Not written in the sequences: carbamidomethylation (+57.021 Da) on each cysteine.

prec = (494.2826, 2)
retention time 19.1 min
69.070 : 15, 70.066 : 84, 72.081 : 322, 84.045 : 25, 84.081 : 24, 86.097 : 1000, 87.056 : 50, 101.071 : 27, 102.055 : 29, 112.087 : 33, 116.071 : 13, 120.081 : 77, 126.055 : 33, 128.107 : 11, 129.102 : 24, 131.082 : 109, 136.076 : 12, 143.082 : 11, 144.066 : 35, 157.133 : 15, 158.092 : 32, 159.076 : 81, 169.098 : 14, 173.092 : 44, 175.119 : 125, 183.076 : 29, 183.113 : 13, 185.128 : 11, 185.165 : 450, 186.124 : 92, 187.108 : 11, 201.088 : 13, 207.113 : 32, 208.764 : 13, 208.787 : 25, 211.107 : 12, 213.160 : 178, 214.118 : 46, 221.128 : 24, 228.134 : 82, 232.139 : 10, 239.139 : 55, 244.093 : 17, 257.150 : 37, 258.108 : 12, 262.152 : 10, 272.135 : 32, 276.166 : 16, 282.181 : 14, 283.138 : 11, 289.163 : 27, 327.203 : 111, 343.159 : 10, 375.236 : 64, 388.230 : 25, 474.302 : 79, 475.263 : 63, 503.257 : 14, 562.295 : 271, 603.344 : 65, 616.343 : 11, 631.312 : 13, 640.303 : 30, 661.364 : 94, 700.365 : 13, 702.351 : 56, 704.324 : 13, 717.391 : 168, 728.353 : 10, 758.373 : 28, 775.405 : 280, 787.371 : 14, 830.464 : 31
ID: VINVSSVGGR, 0.99
Chemical formula: C41H74N14O14
Matched intensity: 68%
Backbone bonds with an ion: 8 of 9
Protein match: Dehydrogenase/reductase SDR family member 9 (DHRS9, Q9BPW9)
Species: Homo sapiens
Observed mass: 986.551 Da
Residues the ladder does not order: V1-I2
Ions assigned: immonium V = 72.081, immonium L/I = 86.097, immonium N = 87.056, immonium R-NH3 = 112.087, y1-NH3 = 158.092, int(VS-H2O) = 169.098, y1 = 175.119, a2 = 185.165, int(NV-CO) = 186.124, int(VS) = 187.108, b2 = 213.160, int(NV) = 214.118, int(IN) = 228.134, y2 = 232.139, y3-NH3 = 272.135, y3 = 289.163, b3 = 327.203, y4 = 388.230, y5 = 475.263, y6 = 562.295, y7 = 661.364, y8-NH3 = 758.373, y8 = 775.405
Probable co-eluting peptide: SAINEVVTR, 2+, precursor 494.77. Ions: b2 = 159.076, y2 = 276.166, y3 = 375.236, y4 = 474.302, y5 = 603.344, y6 = 717.391

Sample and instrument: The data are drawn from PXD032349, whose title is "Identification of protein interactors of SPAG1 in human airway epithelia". The specimen is from Homo sapiens. The peptides result from digestion with trypsin. Fragmentation was carried out by HCD, with Q Exactive HF as the instrument.